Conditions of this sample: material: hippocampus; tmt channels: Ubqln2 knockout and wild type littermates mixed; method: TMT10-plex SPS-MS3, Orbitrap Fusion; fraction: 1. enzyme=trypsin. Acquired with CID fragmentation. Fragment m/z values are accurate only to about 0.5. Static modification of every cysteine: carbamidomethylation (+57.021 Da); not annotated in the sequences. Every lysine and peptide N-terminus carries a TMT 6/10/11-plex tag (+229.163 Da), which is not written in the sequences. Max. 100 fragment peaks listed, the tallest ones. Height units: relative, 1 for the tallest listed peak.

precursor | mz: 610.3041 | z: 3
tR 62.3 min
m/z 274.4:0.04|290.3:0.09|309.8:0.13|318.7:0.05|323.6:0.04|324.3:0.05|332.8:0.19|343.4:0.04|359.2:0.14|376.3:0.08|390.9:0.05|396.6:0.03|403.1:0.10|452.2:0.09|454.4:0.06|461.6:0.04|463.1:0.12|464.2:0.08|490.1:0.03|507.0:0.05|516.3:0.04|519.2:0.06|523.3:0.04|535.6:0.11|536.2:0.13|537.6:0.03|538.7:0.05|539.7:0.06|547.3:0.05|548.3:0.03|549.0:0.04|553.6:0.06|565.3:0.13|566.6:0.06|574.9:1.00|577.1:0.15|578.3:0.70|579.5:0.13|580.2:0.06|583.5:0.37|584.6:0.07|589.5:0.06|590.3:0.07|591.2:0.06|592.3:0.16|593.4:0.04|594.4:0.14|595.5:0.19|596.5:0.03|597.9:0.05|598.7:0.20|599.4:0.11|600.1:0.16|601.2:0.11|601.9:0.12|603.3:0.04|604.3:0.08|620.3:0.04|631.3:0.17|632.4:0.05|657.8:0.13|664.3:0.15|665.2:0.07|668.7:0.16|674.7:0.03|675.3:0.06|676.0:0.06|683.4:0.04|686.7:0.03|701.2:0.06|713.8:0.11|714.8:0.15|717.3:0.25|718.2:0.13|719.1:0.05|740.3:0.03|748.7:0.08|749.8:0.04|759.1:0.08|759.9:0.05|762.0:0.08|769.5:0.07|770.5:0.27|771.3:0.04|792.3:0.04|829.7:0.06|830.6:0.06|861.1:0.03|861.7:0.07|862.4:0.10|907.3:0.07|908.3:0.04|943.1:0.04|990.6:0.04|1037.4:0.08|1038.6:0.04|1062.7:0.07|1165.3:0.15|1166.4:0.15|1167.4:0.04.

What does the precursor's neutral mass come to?
With 1.00728 as the proton mass, (m/z − 1.00728) × 3 = 1827.890 Da.

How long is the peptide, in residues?
Residues: 13.

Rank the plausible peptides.
SM[+15.9949]TVQDYQDLIDR (prob. 99%)

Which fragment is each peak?
y2 (290.3), y3 (403.1), y4 (516.3), b7²⁺ (536.2), b3-H2O (547.3), b3 (565.3), y9²⁺ (583.5), b8²⁺ (600.1), y5 (631.3), y5 iso1 (632.4), b4 (664.3), b4 iso1 (665.2), y11²⁺ (683.4), b10²⁺ (713.8), y6 (759.1), b11²⁺ (770.5), b5 (792.3), b6 (907.3), b6 iso1 (908.3), y8 (1037.4), y9 (1165.3)

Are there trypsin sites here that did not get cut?
No missed sites.

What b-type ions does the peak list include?
b3, b4, b5, b6, b7, b8, b10 and b11.

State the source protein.
Arginyl-tRNA--protein transferase 1 (ATE1, O95260, Homo sapiens), residues 41 to 53 (shared; other genes: 1).

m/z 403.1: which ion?
The identity of the m/z 403.1 peak is y3: the last 3 residues (IDR), charge 1+.